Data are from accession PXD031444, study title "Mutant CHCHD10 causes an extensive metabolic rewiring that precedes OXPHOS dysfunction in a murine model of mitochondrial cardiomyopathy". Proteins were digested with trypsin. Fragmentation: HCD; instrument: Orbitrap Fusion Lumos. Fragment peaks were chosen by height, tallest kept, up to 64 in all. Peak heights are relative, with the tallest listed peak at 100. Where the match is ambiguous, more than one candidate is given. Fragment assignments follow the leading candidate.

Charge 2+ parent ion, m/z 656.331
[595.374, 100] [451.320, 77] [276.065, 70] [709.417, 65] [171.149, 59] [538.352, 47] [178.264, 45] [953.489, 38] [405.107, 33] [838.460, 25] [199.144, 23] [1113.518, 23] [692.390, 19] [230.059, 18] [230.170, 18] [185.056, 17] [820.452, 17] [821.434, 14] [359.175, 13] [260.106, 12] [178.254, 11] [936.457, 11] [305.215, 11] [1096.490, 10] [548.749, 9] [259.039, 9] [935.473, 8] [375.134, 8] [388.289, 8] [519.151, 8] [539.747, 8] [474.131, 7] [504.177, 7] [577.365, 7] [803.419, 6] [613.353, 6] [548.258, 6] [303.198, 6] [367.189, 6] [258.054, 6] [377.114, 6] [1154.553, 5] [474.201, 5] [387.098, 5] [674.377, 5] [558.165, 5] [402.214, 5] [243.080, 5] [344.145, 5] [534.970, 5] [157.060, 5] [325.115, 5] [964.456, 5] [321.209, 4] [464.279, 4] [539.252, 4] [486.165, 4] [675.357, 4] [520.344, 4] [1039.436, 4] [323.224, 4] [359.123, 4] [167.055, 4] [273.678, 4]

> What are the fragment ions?
451.32: y1 +K[TMTpro], 538.35: y2 +S, 595.37: y3 +G, 709.42: y4 +N, 838.46: y5 +E, 953.49: y6 +D, 1113.52: y7 +C[Carbamidomethyl], 199.14: b2 +VV, 359.18: b3 +C[Carbamidomethyl], 474.20: b4 +D, 520.34: y2-H2O, 577.37: y3-H2O, 692.39: y4-NH3, 820.45: y5-H2O, 821.43: y5-NH3, 935.47: y6-H2O, 936.46: y6-NH3, 1096.49: y7-NH3, 548.26: y7-H2O++, 548.75: y7-NH3++, 171.15: a2, 260.11: internal VC[Carbamidomethyl], 276.07: internal C[Carbamidomethyl]D, 359.12: internal DEN, 375.13: internal VC[Carbamidomethyl]D, 387.10: internal C[Carbamidomethyl]DE-H2O, 405.11: internal C[Carbamidomethyl]DE, 504.18: internal VC[Carbamidomethyl]DE, 519.15: internal C[Carbamidomethyl]DEN, 305.22: intact tag

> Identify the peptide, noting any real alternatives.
{"VVC[Carbamidomethyl]DENGSK[TMTpro]": "confident, 99%"}

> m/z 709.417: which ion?
The ion y4 accounts for m/z 709.417: the last 4 residues (NGSK), charge 1+.

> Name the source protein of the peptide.
Polyadenylate-binding protein 1 (Pabpc1, P29341), residues 130 to 138 (shared; other genes: 2).

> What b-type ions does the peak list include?
b2, b3 and b4.

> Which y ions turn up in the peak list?
y1, y2, y3, y4, y5, y6 and y7.